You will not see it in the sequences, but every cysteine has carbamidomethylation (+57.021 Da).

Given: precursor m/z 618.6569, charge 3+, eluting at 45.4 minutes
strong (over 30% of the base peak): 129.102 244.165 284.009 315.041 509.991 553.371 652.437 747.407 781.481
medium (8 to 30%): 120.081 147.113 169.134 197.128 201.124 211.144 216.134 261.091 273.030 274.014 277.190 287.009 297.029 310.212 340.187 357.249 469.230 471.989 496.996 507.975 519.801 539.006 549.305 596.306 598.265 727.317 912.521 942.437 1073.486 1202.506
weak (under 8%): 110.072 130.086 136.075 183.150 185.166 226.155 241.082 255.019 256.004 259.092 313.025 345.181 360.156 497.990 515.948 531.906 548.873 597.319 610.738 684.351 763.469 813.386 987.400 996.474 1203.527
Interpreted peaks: 147.113 (y1), 244.165 (y2), 357.249 (y3), 553.371 (y5), 277.190 (y5²⁺), 652.437 (y6), 781.481 (y7), 912.521 (y8), 216.134 (b2), 684.351 (b6), 813.386 (b7), 942.437 (b8), 1073.486 (b9), 1202.506 (b10), 129.102 (y1-H2O), 130.086 (y1-NH3), 226.155 (y2-H2O), 763.469 (y7-H2O), 310.212 (internal PVL), 340.187 (internal PLE), 360.156 (internal MEV), 469.230 (internal PLEE), 727.317 (internal PLEEEE)
Assignment: SKPLEEEEMEVPVLPK
Reliability: 99%
Alternative assignments: none in contention
Mods: none
Explained intensity: 49%
Backbone bonds with an ion: 10 of 15
From protein: Nuclear pore complex protein Nup153 (NUP153, P49790)
Location: 459-474
Organism: Homo sapiens
Neutral mass: 1852.949 Da

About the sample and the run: Material from Homo sapiens was analysed. Tandem mass spectra were obtained by HCD.